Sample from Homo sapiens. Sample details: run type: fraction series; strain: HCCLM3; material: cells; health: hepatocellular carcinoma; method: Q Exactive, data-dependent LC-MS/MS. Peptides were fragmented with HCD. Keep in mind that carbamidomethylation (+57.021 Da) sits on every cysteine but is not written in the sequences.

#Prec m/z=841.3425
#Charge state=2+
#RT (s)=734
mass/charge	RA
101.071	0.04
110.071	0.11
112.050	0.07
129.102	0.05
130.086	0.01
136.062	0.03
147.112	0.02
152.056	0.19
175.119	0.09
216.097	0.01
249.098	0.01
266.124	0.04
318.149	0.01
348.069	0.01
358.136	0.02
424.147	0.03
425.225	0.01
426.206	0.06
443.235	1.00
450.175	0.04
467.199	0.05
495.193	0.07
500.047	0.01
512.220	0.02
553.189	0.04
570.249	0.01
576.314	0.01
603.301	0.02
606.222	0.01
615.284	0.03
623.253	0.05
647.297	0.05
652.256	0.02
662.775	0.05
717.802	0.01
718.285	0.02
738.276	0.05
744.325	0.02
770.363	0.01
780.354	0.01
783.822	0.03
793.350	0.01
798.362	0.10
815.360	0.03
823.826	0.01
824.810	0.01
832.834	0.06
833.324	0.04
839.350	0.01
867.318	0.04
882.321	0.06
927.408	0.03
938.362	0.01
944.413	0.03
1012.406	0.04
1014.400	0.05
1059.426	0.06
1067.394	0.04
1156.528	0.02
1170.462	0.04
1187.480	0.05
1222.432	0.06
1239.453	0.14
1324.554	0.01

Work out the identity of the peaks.
175.119: y1
443.235: y4
615.284: y6
744.325: y7
815.360: y8
944.413: y9
1059.426: y10
1187.480: y11
1324.554: y12
662.775: y12++
783.822: y14++
358.136: b3
495.193: b4
623.253: b5
738.276: b6
867.318: b7
938.362: b8
1067.394: b9
1239.453: b11
425.225: y4-H2O
426.206: y4-NH3
1170.462: y11-NH3
717.802: y13-H2O++
718.285: y13-NH3++
606.222: b5-NH3
1222.432: b11-NH3
467.199: a4
832.834: precursor-NH3++
266.124: int QH
101.071: imm Q
110.071: imm H

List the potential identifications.
DNQHQDEAEGDPGNR (99%)

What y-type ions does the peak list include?
y1, y4, y6, y7, y8, y9, y10, y11, y12 and y14.

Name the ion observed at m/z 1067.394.
At m/z 1067.394: b9, corresponding to the first 9 residues (DNQHQDEAE), charge 1+.

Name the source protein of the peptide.
Golgi integral membrane protein 4 (GOLIM4, O00461), residues 509 to 523.